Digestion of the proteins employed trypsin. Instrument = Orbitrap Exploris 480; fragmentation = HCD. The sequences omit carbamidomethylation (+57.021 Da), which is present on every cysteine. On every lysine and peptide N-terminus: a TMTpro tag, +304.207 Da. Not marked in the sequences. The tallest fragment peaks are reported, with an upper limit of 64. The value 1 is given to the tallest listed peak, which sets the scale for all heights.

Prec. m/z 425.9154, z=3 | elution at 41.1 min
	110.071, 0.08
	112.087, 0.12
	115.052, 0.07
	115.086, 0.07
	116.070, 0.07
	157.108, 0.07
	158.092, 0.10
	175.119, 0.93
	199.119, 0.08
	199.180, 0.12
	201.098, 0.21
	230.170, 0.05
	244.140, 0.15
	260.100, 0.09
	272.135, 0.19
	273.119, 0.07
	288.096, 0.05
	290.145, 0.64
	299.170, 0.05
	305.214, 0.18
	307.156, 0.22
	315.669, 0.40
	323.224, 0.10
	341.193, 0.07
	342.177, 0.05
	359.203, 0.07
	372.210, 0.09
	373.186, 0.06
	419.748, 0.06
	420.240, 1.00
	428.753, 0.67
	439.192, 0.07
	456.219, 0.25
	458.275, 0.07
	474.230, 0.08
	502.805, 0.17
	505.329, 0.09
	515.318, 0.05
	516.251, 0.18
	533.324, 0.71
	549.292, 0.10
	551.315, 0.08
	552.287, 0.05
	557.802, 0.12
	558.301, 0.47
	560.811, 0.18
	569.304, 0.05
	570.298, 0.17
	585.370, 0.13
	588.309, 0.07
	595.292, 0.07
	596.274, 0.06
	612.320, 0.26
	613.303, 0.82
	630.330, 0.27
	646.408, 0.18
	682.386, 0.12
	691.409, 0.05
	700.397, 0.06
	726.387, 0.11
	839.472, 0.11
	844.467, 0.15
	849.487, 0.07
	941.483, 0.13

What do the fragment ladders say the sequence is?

Charge 3+ and m/z 425.9154 put the neutral mass of the precursor at 1274.724 Da.

y series | from C-terminus | start H2O + H+ (19.018):
y1 175.119: +156.101 = R
y2 290.145: +115.026 = D
y ion 630.330: +340.185 = a gap, left open
Gap from the last y ion to MH+: 645.40 = a gap, left open

b series from the N-terminal end, starting value H+ (1.007):
b1 420.240: +419.233 = D with the terminal +304.21
b2 533.324: +113.084 = L/I
b3 646.408: +113.084 = L/I

Reading, N- to C-terminus: DLL<340.185>DR (unresolved stretches are given as masses). Any L could be I.

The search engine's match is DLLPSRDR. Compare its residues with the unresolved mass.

340.185 Da is PSR, whose residues add up to 340.186.
Its calculated mass is 1274.727 Da, and the precursor gives 1274.724.

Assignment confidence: 0.99
Identified fragments: [(112.087, "imm. R-NH3"), (157.108, "y(1)-H2O"), (158.092, "y(1)-NH3"), (175.119, "y(1)"), (244.140, "internal SR"), (272.135, "y(2)-H2O"), (273.119, "y(2)-NH3"), (290.145, "y(2)"), (305.214, "intact tag"), (307.156, "y(5)-NH3++"), (315.669, "y(5)++"), (341.193, "internal PSR"), (372.210, "y(6)++"), (419.748, "y(7)-H2O++"), (420.240, "b(1)"), (428.753, "y(7)++"), (456.219, "internal PSRD"), (505.329, "a(2)"), (515.318, "b(2)-H2O"), (516.251, "y(4)-NH3"), (533.324, "b(2)"), (551.315, "b(7)++"), (612.320, "y(5)-H2O"), (613.303, "y(5)-NH3"), (630.330, "y(5)"), (646.408, "b(3)"), (726.387, "y(6)-NH3"), (839.472, "y(7)-NH3")]